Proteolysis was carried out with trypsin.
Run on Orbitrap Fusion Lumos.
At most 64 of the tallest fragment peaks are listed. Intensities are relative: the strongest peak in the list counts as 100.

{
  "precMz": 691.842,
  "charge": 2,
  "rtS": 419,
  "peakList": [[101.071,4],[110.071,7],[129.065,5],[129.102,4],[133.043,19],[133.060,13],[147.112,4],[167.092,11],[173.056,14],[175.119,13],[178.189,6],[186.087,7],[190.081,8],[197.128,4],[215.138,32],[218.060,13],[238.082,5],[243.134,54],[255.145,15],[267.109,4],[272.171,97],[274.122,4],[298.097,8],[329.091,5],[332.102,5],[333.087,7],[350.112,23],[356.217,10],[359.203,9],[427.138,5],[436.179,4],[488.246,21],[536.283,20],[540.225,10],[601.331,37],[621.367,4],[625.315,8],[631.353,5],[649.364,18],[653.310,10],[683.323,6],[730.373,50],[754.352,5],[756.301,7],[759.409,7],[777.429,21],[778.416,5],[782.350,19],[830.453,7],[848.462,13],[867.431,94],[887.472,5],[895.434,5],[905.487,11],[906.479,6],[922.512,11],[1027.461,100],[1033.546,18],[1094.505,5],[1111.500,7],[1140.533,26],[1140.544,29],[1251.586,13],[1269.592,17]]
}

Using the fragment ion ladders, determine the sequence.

The precursor at m/z 691.842, charge 2+, has a neutral mass of 1381.669 Da.

y ladder (C-terminus first), start = water + proton (19.018):
y1 175.119: +156.101 = R
y2 272.171: +97.052 = P
y4 488.246: +216.075 = tentatively D + T, or E + S, order unknown
y5 601.331: +113.085 = L/I
y6 730.373: +129.042 = E
y7 867.431: +137.058 = H
y8 1027.461: +160.030 = C(+57.02)
y9 1140.544: +113.083 = L/I
y10 1269.592: +129.048 = E
Difference between MH+ and the last y ion: 113.08 = L/I

From the N-terminus, the b series, with one proton (1.007) as its origin:
b2 243.134: +242.127 = tentatively E + L/I, or K + N, order unknown
b3 356.217: +113.083 = L/I
b5 653.310: +297.093 = tentatively C(+57.02) + H, order unknown
b6 782.350: +129.040 = E
b7 895.434: +113.084 = L/I
b9 1111.500: +216.066 = tentatively D + T, or E + S, order unknown
MH+ - H2O - last b ion: 253.17 = tentatively P + R, order unknown

What the steps support is LELC[+57.0215]HEL[216.066 Da]PR; they leave the rest open. Any L could be I.

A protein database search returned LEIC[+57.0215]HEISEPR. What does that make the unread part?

SE accounts for the 216.066 gap (calc. 216.075).
Peptide mass: 1381.666 Da (calculated).

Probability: 99%
Assignments:
Imm-H: 110.071
Imm-C(cam): 133.043
y(1): 175.119
a(2): 215.138
b(2): 243.134
y(2)-NH3: 255.145
internal HE: 267.109
y(2): 272.171
internal IC[+57.0215]: 274.122
internal C[+57.0215]H: 298.097
b(3): 356.217
internal C[+57.0215]HE: 427.138
y(4): 488.246
internal EIC[+57.0215]H: 540.225
y(5): 601.331
a(5): 625.315
b(5): 653.310
prec-NH3^2: 683.323
y(6): 730.373
a(6): 754.352
b(6): 782.350
y(7): 867.431
b(7): 895.434
y(8): 1027.461
b(9): 1111.500
y(9): 1140.544
y(10)-H2O: 1251.586
y(10): 1269.592